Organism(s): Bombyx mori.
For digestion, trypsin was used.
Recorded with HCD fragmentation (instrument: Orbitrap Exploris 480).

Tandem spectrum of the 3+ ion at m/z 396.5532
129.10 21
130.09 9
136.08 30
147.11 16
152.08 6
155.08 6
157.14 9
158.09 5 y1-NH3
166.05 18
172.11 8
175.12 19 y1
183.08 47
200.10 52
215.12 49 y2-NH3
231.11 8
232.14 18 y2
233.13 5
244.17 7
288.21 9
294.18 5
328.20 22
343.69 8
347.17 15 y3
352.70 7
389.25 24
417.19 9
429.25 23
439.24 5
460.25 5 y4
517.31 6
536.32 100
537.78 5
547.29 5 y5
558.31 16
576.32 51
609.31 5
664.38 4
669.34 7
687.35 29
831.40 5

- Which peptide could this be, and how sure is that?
  KIDVNASIDGR
Match probability: 99%

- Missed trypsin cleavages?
  The chain stayed uncut after K1, which makes 1.